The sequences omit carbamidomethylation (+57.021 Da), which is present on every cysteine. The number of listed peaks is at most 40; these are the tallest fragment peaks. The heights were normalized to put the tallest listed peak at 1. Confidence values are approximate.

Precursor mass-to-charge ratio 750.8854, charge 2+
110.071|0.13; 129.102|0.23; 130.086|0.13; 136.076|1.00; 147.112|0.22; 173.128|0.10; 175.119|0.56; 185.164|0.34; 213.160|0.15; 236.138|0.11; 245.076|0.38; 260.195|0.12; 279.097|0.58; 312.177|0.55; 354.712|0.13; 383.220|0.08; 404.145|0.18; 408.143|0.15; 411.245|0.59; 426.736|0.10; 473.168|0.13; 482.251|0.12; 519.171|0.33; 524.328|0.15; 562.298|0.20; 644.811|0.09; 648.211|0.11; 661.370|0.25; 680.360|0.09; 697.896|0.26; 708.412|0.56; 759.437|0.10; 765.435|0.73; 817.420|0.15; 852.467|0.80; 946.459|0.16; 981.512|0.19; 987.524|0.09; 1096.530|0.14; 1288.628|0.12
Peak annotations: y1 +K = 147.112, y2 +L = 260.195, y5 +YQE = 680.360, y6 +H = 817.420, y7 +E = 946.459, y10 +ENV = 1288.628, y10++ = 644.811, b2 +VL = 213.160, y1-H2O = 129.102, y1-NH3 = 130.086, a2 = 185.164, imm(H) = 110.071, imm(Y) = 136.076
Candidate sequences:
1. VLENVEHYQELK, probability 99%
Modified residues: none
Theoretical neutral mass: 1499.7620 Da
Precursor error: -3.8 ppm
Bonds covered: 6 of 11
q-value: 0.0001
Protein: Alpha-1,3/1,6-mannosyltransferase ALG2 (ALG2, Q9H553)
Residues: 274-285
Precursor neutral mass: 1499.756 Da
Order not fixed by the main ion series: V1-L2, E3-V5, Y8-E10

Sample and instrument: Sample: Homo sapiens. The sample: material: tumor tissue; clinical group: papillary craniopharyngioma. Digestion enzyme: trypsin. Fragmentation by HCD; spectra measured on Q Exactive Plus.